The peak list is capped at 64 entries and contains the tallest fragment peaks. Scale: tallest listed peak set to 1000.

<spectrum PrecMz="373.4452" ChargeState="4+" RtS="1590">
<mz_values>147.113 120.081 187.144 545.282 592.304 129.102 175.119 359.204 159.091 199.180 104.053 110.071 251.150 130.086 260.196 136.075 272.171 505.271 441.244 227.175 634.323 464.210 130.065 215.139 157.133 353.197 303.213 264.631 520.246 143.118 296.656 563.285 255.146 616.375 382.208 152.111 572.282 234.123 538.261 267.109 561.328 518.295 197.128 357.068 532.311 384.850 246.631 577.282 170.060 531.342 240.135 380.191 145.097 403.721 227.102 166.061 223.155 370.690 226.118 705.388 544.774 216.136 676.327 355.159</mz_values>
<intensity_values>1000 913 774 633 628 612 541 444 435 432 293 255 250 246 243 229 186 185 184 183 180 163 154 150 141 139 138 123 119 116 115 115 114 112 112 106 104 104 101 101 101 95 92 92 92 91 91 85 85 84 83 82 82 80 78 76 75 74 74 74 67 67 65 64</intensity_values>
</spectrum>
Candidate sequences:
- LHEGTFTLSSDRK, probability 99%
Elemental formula: C64H103N19O22; Calculated monoisotopic mass: 1489.7525 Da; Precursor mass error: -0.5 ppm; Matched intensity: 39%; Cleavages seen: 9 of 12; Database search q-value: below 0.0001; Precursor neutral mass: 1489.752 Da
Ions assigned: 147.113 -> y1 | 303.213 -> y2 | 152.111 -> y2²⁺ | 505.271 -> y4 | 592.304 -> y5 | 296.656 -> y5²⁺ | 705.388 -> y6 | 353.197 -> y6²⁺ | 403.721 -> y7²⁺ | 251.150 -> b2 | 380.191 -> b3 | 538.261 -> b5 | 129.102 -> y1-H2O | 130.086 -> y1-NH3 | 520.246 -> b5-H2O | 223.155 -> a2 | 110.071 -> H immonium | 120.081 -> F immonium
Another precursor seems to contribute: SKGPAMWSPR (3+, m/z 372.86): 175.119 -> y1 | 216.136 -> b2 | 272.171 -> y2 | 359.204 -> y3 | 441.244 -> b5 | 545.282 -> y4 | 572.282 -> b6 | 676.327 -> y5

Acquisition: The sample is from Maribacter sp. MAR_2009_72. Conditions of this sample: strain: MAR_2009_72 (DSM 29384); material: cells; medium: HaHa_100V with 0.3 g/L casamino acids; treatment: galactose; dose: 2 g/L; time: harvest at OD600 0.25. The digest was prepared with trypsin. Data were collected with HCD fragmentation on Q Exactive HF.